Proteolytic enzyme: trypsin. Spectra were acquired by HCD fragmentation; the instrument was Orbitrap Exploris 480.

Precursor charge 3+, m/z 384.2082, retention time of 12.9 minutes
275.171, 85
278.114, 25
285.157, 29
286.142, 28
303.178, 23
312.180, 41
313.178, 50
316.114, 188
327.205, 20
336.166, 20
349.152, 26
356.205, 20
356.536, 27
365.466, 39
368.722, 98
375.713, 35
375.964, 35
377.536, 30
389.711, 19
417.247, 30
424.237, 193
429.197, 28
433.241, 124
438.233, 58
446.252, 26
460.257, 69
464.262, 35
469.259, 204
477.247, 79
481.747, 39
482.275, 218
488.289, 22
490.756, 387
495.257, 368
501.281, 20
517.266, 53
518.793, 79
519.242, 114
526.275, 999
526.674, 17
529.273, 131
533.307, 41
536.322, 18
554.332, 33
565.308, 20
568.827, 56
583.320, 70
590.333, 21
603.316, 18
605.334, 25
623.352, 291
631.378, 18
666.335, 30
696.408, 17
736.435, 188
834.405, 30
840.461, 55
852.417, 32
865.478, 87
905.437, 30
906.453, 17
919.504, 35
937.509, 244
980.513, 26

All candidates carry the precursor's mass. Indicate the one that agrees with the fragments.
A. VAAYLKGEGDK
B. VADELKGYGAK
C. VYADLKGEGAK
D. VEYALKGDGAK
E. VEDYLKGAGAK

Pick B, VADELKGYGAK. b and y ions with a match: 3 for A, 13 for B, 2 for C, 2 for D and 2 for E.

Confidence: confident, 99%
Matched peaks: y3 275.171 | internal GYG 278.114 | b3 286.142 | y6(2+) 312.180 | internal ADE 316.114 | internal GYGA 349.152 | y7(2+) 368.722 | y8-H2O(2+) 424.237 | internal ADEL 429.197 | y8(2+) 433.241 | y4 438.233 | y9-H2O(2+) 481.747 | y9(2+) 490.756 | y5 495.257 | y10-H2O(2+) 517.266 | y10(2+) 526.275 | y6 623.352 | y7 736.435 | y8 865.478 | y9 980.513
Apparently also in the isolation window: GQVLAKPGSITPHTK (4+, m/z 384.22): b3 285.157 | y4 482.275 | y5 583.320 | y6 696.408 | y8 840.461 | y9 937.509